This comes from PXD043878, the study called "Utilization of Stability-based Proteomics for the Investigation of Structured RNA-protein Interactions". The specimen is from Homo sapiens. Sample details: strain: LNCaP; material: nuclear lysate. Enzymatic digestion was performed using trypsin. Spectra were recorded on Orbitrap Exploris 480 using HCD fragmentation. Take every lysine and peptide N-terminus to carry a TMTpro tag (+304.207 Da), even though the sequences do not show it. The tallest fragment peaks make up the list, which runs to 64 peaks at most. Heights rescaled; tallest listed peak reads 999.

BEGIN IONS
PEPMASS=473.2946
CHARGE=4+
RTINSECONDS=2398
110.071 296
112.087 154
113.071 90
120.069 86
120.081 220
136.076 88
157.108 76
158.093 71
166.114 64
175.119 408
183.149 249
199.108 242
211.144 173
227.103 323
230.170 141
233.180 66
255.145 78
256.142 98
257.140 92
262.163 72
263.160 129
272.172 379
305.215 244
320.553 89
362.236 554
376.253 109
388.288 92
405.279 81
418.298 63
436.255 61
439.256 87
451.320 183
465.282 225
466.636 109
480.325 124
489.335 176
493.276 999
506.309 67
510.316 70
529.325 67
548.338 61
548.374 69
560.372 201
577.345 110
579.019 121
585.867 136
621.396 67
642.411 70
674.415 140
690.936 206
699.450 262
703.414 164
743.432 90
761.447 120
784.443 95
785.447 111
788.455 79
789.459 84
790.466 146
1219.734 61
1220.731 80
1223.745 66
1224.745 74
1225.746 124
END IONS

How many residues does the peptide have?
The peptide is 11 residues long.

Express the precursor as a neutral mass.
1889.149 Da, calculated as (m/z − 1.00728) × 4.

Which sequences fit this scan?
GMPLLDKVRPR [0.99]

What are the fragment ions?
175.119 [y1]; 272.172 [y2]; 480.325 [y5++]; 320.553 [y5+++]; 699.450 [y9++]; 466.636 [y9+++]; 510.316 [y10+++]; 362.236 [b1]; 493.276 [b2]; 703.414 [b4]; 157.108 [y1-H2O]; 158.093 [y1-NH3]; 255.145 [y2-NH3]; 529.325 [y6-NH3++]; 585.867 [y7-NH3++]; 642.411 [y8-NH3++]; 690.936 [y9-NH3++]; 465.282 [a2]; 183.149 [PL-CO internal]; 211.144 [PL internal]; 439.256 [PLLD internal]; 548.338 [DK internal]; 112.087 [imm. R-NH3]; 305.215 [whole tag]

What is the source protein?
Conserved oligomeric Golgi complex subunit 2 (COG2, Q14746), residues 189 to 199.

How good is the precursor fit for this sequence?
The deviation from the calculated m/z of 473.2955 is -2.0 ppm.

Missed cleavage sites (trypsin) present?
1, after K7.

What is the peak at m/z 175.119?
m/z 175.119 represents y1, namely the last residue (R), charge 1+.